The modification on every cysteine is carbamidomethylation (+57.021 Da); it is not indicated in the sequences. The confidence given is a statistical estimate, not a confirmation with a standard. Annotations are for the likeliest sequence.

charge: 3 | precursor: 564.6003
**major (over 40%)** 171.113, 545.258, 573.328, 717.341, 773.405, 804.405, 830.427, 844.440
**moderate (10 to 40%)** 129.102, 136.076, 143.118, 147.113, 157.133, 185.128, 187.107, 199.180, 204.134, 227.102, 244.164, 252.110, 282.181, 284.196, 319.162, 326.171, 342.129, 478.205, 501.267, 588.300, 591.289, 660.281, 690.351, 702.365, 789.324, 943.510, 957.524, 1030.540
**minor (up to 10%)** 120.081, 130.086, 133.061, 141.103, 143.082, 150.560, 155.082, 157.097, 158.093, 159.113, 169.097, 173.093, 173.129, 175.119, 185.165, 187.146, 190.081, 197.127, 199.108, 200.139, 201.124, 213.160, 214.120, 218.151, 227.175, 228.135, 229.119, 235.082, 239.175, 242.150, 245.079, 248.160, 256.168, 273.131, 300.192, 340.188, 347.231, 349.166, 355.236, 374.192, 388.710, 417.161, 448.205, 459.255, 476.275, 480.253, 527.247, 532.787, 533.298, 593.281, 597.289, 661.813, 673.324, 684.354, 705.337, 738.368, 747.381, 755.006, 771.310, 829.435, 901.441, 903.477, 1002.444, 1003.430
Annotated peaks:
129.10 y1-H2O
130.09 y1-NH3
147.11 y1
187.11 y2-NH3
204.13 y2
214.12 internal-VGG
235.08 b2-NH3
252.11 b2
273.13 y5 2+
319.16 y3
340.19 internal-PEL
342.13 internal-EDP
349.17 b3
374.19 b7 2+
448.21 y4
478.21 b4
527.25 y5-H2O
545.26 y5
591.29 b5
660.28 y6
673.32 b6-NH3
690.35 b6
747.38 b7
771.31 y7-H2O
789.32 y7
804.41 b8
903.48 b9
1002.44 y10
Assignment: NHPELVGGVEDPEDGK
Confidence in the match: 99%
Modified residues: none | Elemental formula: C71H110N20O28 | Theoretical neutral mass: 1690.7798 Da | Precursor mass error: -0.5 ppm | Matched intensity: 32% | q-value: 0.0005 | Source protein: Uncharacterized protein (SMACR_04899, A0A8S8ZQB7) | Order not fixed by the main ion series: N1-H2

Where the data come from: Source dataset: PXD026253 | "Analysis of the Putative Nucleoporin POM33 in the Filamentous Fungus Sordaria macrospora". Sample origin: Sordaria macrospora. Sample conditions: material: mycelium; medium: biomalt maize medium (BMM), liquid; time: 3 days growth; extract: anti-TagRFP-T pulldown, in-gel tryptic digest. The sample was digested using trypsin. Acquisition was done on Q Exactive HF. Where isotope peaks gave a fragment's charge, it was converted to its singly charged m/z.